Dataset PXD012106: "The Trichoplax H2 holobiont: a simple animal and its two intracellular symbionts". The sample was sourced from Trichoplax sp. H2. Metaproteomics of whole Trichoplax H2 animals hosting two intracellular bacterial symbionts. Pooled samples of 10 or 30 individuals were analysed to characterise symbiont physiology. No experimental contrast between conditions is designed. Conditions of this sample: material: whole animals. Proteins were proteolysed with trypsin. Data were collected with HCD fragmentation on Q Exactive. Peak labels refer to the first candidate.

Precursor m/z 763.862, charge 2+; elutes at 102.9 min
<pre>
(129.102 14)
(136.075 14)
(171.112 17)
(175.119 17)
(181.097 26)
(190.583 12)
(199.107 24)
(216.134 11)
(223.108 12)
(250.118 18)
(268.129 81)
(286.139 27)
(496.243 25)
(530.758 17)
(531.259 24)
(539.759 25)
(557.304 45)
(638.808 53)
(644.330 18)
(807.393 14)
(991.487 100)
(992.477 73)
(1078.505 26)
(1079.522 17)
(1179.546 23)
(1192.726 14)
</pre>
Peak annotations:
175.119 → y1 +R
557.304 → y5
644.330 → y6 +S
807.393 → y7 +Y
991.487 → y9 +PS
496.243 → y9^2
1078.505 → y10 +S
539.759 → y10^2
1179.546 → y11 +T
638.808 → y12^2 +P
530.758 → y10-H2O^2
223.108 → a2
171.112 → int PT-CO
181.097 → int PT-H2O
199.107 → int PT
268.129 → int SPT-H2O
286.139 → int SPT
136.075 → immonium Y
Possible peptides:
#1 YSPTSPSYSPTSPR 99%
Calculated monoisotopic mass: 1525.7049 Da
Share of listed intensity explained: 75%
Bonds covered: 8 of 13
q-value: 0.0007
From protein: DNA-directed RNA polymerase subunit (TRIADDRAFT_49721, B3RM26)
Observed mass: 1525.709 Da
Residues whose order the peaks leave open: Y1-S2, P6-S7, P10-P13